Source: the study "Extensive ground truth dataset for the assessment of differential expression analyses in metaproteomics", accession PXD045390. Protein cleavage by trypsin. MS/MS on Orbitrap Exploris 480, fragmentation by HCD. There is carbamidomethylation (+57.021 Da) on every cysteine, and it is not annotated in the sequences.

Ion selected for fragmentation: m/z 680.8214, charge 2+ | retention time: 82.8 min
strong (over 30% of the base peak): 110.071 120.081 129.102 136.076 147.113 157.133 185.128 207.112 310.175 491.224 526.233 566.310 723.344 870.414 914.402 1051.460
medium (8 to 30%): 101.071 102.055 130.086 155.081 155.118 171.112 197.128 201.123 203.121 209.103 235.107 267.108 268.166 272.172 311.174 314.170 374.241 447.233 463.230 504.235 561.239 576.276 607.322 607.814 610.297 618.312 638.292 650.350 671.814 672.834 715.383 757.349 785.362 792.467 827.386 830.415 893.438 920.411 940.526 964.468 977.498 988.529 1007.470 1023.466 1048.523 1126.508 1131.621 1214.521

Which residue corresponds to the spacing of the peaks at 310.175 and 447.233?
The peaks are 137.058 apart, matching histidine (H) with residue mass 137.059.

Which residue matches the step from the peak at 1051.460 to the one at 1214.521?
They sit 163.061 apart, and that matches tyrosine (Y) (residue mass 163.063).

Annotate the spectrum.
147.113 → y1
310.175 → y2
447.233 → y3
576.276 → y4
723.344 → y5
870.414 → y6
1007.470 → y7
504.235 → y7 2+
491.224 → b4
638.292 → b5
785.362 → b6
914.402 → b7
1051.460 → b8
526.233 → b8 2+
1214.521 → b9
129.102 → y1-H2O
130.086 → y1-NH3
207.112 → b2-H2O
197.128 → a2
463.230 → a4
610.297 → a5
1023.466 → a8
671.814 → p-H2O 2+
267.108 → internal EH
101.071 → immonium Q
102.055 → immonium E
110.071 → immonium H
120.081 → immonium F
136.076 → immonium Y

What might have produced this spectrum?
(pyro)-QIEHFFEHYK
Chance of being right: 0.99
Close rivals: nothing close
Probably co-isolated: ALEYLKEAGTANEFEGAVK (3+), giving b2 185.128, b3 314.170, y4 374.241, y6 650.350, y8 893.438, y9 964.468